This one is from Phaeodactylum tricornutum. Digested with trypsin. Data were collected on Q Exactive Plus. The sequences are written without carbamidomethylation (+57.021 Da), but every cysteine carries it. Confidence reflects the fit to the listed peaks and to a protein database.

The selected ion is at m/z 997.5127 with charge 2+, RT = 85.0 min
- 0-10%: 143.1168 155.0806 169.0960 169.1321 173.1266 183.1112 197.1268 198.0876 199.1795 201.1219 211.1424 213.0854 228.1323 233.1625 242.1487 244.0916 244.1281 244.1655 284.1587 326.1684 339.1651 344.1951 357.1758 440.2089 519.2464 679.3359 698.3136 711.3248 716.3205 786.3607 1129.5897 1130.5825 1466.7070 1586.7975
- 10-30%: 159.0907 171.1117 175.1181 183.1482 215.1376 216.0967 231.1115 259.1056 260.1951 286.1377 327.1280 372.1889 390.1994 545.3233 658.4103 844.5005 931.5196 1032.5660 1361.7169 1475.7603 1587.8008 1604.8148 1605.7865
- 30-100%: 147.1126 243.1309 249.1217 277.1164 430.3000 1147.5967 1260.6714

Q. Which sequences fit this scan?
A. EFIENTIDTSWLDGIIK - very high

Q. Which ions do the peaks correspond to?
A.
- int GI-CO, 143.1168
- y1, 147.1126
- immonium W, 159.0907
- int GI, 171.1117
- int TI-H2O, 197.1268
- int NT-H2O, 198.0876
- int TI, 215.1376
- int NT, 216.0967
- int IE, 243.1309
- int EN, 244.0916
- a2, 249.1217
- b2-H2O, 259.1056
- y2, 260.1951
- b2, 277.1164
- int LDG, 286.1377
- int IEN-H2O, 339.1651
- int IEN, 357.1758
- b3-H2O, 372.1889
- b3, 390.1994
- y4, 430.3000
- b4, 519.2464
- y5, 545.3233
- y6, 658.4103
- b6-H2O, 716.3205
- y7, 844.5005
- y8, 931.5196
- y9, 1032.5660
- y10-H2O, 1129.5897
- y10-NH3, 1130.5825
- y10, 1147.5967
- y11, 1260.6714
- y12, 1361.7169
- y13, 1475.7603
- y14-H2O, 1586.7975
- y14-NH3, 1587.8008
- y14, 1604.8148

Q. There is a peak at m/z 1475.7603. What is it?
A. The signal at m/z 1475.7603 is annotated y13: the last 13 residues (NTIDTSWLDGIIK), charge 1+.